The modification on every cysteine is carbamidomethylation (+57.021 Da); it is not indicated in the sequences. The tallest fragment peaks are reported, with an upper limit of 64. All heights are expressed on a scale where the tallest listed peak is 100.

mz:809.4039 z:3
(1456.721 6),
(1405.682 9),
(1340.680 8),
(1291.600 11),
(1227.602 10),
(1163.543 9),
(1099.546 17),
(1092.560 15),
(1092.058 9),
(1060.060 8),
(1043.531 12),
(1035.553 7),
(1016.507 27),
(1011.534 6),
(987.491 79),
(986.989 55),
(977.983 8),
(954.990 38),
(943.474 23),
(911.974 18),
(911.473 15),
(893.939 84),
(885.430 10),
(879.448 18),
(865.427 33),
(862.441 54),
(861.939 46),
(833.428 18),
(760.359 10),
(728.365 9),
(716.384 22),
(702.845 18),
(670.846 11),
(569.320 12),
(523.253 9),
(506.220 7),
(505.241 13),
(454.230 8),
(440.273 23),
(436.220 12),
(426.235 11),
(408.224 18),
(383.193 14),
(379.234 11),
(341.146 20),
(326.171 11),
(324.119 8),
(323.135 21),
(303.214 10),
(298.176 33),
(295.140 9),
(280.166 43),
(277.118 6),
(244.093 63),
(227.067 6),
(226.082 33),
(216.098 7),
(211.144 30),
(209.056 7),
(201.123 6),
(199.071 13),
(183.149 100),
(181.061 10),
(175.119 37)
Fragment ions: y1 (175.119), int(PI-CO) (183.149), int(IS) (201.123), int(PI) (211.144), a2 (216.098), b2-H2O (226.082), b2-NH3 (227.067), b2 (244.093), int(FE) (277.118), int(PIS-H2O) (280.166), int(PIS) (298.176), y2 (303.214), b3-H2O (323.135), b3-NH3 (324.119), int(PLD) (326.171), b3 (341.146), int(GPLD) (383.193), a4 (426.235), b4-H2O (436.220), y3 (440.273), b4 (454.230), b5-H2O (523.253), y4 (569.320), y10-CH4SO++ (670.846), y10++ (702.845), y5 (716.384), y11-CH4SO++ (728.365), y11++ (760.359), y13-CH4SO++ (833.428), y14-CH4SO++ (861.939), y14-CH4SO++ isotope (862.441), y13++ (865.427), y6 (879.448), y14-NH3++ (885.430), y14++ (893.939), y15-CH4SO++ (911.473), y15-CH4SO++ isotope (911.974), y15++ (943.474), y16-CH4SO++ (954.990), y16-H2O++ (977.983), y16++ (986.989), y16++ isotope (987.491), y17-CH4SO++ (1011.534), y7 (1016.507), y17++ (1043.531), y18-CH4SO++ (1060.060), y18++ (1092.058), y18++ isotope (1092.560), y8-CH4SO (1099.546), y8 (1163.543), y9-CH4SO (1227.602), y9 (1291.600), y10-CH4SO (1340.680)
Best hit: ENPISVGPLDLQM(ox)HYFEHKR
Confidence in the match: confident, 99%
Intensity explained: 92%; Backbone bonds with an ion: 17 of 19; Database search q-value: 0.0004; Organism: Acetivibrio thermocellus; Precursor neutral mass: 2425.190 Da; Residues the ladder does not order: E1-N2, P8-L9

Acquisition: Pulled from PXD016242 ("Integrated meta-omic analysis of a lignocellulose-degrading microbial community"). Sample conditions: organism: SEM1b microbial consortium (Ruminiclostridium thermocellum, Coprothermobacter proteolyticus, Methanothermobacter thermautotrophicus and others); material: cells from culture; medium: spruce cellulose medium; time: 38 h. Digested with trypsin. Setup: Q Exactive, HCD.